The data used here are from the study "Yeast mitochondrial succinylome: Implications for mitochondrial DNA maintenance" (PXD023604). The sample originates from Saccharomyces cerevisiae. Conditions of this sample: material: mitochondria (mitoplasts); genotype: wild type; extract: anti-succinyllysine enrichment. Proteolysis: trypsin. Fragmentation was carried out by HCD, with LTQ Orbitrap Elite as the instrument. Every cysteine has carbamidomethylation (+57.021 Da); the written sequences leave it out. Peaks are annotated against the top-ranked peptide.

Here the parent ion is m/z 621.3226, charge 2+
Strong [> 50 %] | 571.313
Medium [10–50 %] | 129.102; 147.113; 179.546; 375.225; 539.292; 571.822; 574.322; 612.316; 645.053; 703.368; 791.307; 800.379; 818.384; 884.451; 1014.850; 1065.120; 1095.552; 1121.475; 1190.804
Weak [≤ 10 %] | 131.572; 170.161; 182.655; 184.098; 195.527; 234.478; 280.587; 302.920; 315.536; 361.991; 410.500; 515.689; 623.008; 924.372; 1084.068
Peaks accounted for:
818.384  y6
703.368  y5
129.102  y1-H2O
612.316  precursor-H2O++
574.322  y4
375.225  y2
1095.552  b9
147.113  y1
539.292  b5
800.379  y6-H2O
Top hit: [Gln->pyro-Glu]-QALKDEAQK[Succinyl]K
Reliability: 99%
Formula: C53H88N14O20 | Explained intensity: 36% | Cleavages seen: 5 of 9 | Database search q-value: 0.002 | Protein: Mitochondrial outer membrane protein OM45 (OM45, P16547) | Observed mass: 1240.631 Da | Order taken from the database: Q1-K4, A7-Q8